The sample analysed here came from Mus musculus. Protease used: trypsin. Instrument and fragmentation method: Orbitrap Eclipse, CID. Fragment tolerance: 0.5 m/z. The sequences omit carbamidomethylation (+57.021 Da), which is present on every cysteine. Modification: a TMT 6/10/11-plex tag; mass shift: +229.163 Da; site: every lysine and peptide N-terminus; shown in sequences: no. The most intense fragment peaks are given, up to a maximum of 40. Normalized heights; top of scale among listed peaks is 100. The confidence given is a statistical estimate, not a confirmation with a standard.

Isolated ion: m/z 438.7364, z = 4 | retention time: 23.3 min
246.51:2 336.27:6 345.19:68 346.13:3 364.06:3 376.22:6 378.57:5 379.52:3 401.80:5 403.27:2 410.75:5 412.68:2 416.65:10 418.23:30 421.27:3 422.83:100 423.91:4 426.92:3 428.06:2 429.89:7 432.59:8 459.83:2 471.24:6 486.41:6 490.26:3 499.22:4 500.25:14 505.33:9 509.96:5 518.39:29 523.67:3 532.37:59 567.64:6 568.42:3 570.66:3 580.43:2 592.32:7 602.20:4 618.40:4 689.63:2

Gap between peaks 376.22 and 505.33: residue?
The spacing of 129.11 matches glutamate (E), whose residue mass is 129.04.

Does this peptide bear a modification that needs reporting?
Yes, the peptide is modified: oxidation on M3.

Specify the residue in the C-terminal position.
K, that is, lysine.

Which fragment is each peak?
376.22 -> y1, 505.33 -> y2, 592.32 -> y3, 345.19 -> y4(2+), 499.22 -> y7(2+), 471.24 -> b2, 618.40 -> b3, 532.37 -> b7(2+), 416.65 -> b9(3+)

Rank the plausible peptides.
QLM(+15.99)HNGHPSEK (confidence 0.99)

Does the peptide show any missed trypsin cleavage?
Missed cleavages: none.

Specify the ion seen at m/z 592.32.
That's y3 at m/z 592.32, in other words the last 3 residues (SEK), charge 1+.

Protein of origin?
Spectrin beta chain, non-erythrocytic 1 (Sptbn1, Q62261), residues 914 to 924.